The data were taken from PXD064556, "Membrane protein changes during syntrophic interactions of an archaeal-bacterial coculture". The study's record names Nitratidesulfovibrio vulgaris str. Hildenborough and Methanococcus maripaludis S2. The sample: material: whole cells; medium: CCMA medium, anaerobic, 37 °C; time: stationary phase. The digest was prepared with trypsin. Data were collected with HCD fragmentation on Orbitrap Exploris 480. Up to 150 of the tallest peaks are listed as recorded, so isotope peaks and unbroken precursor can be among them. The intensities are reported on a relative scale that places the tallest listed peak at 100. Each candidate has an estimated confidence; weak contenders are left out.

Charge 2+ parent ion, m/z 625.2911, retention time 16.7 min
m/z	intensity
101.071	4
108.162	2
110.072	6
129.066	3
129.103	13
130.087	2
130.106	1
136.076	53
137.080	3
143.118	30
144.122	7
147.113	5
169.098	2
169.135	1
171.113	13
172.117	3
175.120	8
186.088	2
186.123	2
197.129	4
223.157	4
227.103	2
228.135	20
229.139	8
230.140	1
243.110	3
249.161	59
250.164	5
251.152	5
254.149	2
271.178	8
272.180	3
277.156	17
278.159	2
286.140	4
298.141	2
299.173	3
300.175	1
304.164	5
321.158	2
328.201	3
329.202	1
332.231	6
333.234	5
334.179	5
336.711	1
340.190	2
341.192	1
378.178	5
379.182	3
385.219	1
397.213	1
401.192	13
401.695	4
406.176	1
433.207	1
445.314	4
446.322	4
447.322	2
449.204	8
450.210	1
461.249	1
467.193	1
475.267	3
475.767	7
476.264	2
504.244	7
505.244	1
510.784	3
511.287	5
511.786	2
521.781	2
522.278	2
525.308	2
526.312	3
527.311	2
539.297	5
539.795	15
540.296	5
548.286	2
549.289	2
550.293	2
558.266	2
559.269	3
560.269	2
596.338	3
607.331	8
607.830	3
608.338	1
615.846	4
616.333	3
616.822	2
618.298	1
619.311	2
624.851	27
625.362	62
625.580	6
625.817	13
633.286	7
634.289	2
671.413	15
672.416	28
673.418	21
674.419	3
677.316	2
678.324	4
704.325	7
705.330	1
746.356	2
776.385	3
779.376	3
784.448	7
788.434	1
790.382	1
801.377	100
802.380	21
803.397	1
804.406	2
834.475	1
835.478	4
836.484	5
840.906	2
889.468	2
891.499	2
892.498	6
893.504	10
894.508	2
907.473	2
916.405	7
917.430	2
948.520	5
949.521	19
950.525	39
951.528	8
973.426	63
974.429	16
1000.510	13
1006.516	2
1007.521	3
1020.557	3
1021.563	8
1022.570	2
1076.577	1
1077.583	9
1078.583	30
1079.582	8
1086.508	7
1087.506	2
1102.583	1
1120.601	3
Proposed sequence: YLGDPAEAEER
Confidence in the match: near certain, 99%
Mods: none | Elemental formula: C53H80N14O21 | Calculated monoisotopic mass: 1248.5622 Da | Matched intensity: 37% | Bond coverage: 10 of 10 | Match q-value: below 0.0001 | Source protein: 2,3-bisphosphoglycerate-dependent phosphoglycerate mutase (gpmA, Q727C0) | Stretches of unproven order: none
Peak labels: 136.076 immonium Y | 137.080 immonium Y iso1 | 169.098 PA internal | 175.120 y1 | 249.161 a2 | 250.164 a2 iso1 | 277.156 b2 | 278.159 b2 iso1 | 286.140 LGD internal | 298.141 PAE internal | 304.164 y2 | 334.179 b3 | 401.192 y7 2+ | 401.695 y7 2+ iso1 | 433.207 y3 | 449.204 b4 | 450.210 b4 iso1 | 504.244 y4 | 505.244 y4 iso1 | 633.286 y5 | 634.289 y5 iso1 | 704.325 y6 | 705.330 y6 iso1 | 801.377 y7 | 916.405 y8 | 973.426 y9 | 974.429 y9 iso1 | 1086.508 y10 | 1087.506 y10 iso1
Probably co-isolated: GLGAGGYPEIGKK, charge 2, m/z 623.85; its peaks: 147.113 y1 | 171.113 b2 | 228.135 b3 | 299.173 b4 | 332.231 y3 | 445.314 y4 | 671.413 y6 | 802.380 b9 | 834.475 y7 | 891.499 y8 | 948.520 y9 | 1076.577 y11